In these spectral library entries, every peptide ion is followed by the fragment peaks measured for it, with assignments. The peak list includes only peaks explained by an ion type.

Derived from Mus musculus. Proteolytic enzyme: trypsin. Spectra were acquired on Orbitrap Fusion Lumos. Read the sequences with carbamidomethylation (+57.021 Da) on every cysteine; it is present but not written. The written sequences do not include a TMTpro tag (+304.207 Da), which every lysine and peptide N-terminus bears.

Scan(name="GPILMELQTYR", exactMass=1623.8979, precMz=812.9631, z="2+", mz=[104.054, 136.076, 158.093, 175.120, 305.216, 321.159, 324.229, 338.184, 362.236, 374.177, 422.207, 439.233, 544.381, 567.292, 572.374, 584.315, 663.355, 680.376, 685.460, 809.419, 816.504, 940.461, 945.537, 1053.548, 1058.620, 1263.684], y=[22, 39, 20, 80, 40, 14, 16, 17, 50, 21, 12, 25, 34, 13, 54, 18, 12, 97, 100, 18, 24, 40, 60, 47, 21, 51], ann=["imm(M)", "imm(Y)", "y1-NH3", "y1", "whole tag", "y2-NH3", "int PIL", "y2", "b1", "int LME", "y3-NH3", "y3", "a3", "y4", "b3", "int PILME", "y5-NH3", "y5", "b4", "y6", "b5", "y7", "b6", "y8", "b7", "y10"])
Assignment confidence: 0.99

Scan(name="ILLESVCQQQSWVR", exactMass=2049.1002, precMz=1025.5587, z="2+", mz=[112.087, 175.119, 289.098, 305.216, 390.305, 417.160, 418.299, 531.387, 547.295, 644.472, 773.518, 860.546, 941.594, 1091.515, 1277.614, 1406.659, 1519.750, 1632.835], y=[10, 51, 12, 63, 61, 14, 100, 55, 16, 25, 13, 24, 13, 26, 37, 25, 30, 39], ann=["imm(R-NH3)", "y1", "int CQ", "whole tag", "a1", "int CQQ", "b1", "b2", "y4", "b3", "b4", "b5", "b6-H2O", "y8", "y10", "y11", "y12", "y13"])
Assignment confidence: 0.99

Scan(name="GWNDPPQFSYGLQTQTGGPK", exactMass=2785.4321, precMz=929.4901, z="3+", mz=[101.072, 120.081, 136.076, 185.092, 212.104, 213.087, 226.120, 230.116, 242.151, 274.691, 305.216, 308.126, 323.174, 362.238, 451.319, 470.244, 520.323, 548.382, 557.273, 605.395, 634.377, 662.424, 759.372, 760.357, 763.469, 777.387, 874.450, 891.536, 975.552, 992.578, 1099.552], y=[6, 8, 9, 3, 6, 4, 7, 5, 2, 3, 6, 4, 11, 6, 11, 3, 2, 25, 3, 15, 2, 23, 4, 6, 22, 100, 11, 2, 2, 8, 6], ann=["imm(Q)", "imm(F)", "imm(Y)", "int DP-CO", "int GGP", "int DP", "int PQ", "int QT", "int LQ", "y2^2+", "whole tag", "int SYG", "int PPQ", "b1", "y1", "int PPQF", "a2", "y2", "int PPQFS", "y3", "a3", "y4", "b4-H2O", "b4-NH3", "y5", "b4", "b5", "y6", "y7-NH3", "y7", "b7"])
Assignment confidence: 0.99